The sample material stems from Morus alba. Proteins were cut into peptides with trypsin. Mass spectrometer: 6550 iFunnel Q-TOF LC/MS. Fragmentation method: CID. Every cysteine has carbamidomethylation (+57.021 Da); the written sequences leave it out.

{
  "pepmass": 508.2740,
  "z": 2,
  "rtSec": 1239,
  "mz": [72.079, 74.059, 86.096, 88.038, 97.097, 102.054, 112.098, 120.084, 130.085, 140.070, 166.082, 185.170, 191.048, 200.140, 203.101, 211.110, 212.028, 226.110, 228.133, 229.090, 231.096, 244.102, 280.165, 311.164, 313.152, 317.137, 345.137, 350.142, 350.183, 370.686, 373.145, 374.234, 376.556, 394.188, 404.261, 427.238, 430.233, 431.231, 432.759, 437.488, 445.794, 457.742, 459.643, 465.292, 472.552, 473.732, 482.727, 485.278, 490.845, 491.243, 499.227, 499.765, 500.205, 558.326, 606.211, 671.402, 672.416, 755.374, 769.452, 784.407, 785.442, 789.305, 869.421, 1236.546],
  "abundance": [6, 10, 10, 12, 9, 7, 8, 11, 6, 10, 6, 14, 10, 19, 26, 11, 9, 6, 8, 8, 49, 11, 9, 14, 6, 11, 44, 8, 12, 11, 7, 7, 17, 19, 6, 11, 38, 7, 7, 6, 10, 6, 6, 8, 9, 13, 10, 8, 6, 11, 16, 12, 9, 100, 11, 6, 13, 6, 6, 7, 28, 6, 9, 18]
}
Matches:
1) TENIPSQVK [secure, 99%]
PTMs: none
Molecular formula: C43H74N12O16
Calculated mass: 1014.5346 Da
Matched intensity: 40%
Bonds covered: 6 of 8
Protein match: 14-3-3 protein 4 (L484_008661, W9RXJ7)
Position in protein: 429-437
Precursor neutral mass: 1014.533 Da
Order not fixed by the main ion series: P5-S6, Q7-V8
Matched peaks: y5 at 558.33; b2 at 231.10; b3 at 345.14; y7 at 785.44; a2 at 203.10; precursor-NH3^2 at 499.77; a3 at 317.14; immonium L/I at 86.10; a1 at 74.06; b8 at 869.42; y3 at 374.23; immonium E at 102.05; y8^2 at 457.74; immonium V at 72.08; y1-NH3 at 130.09; y6 at 671.40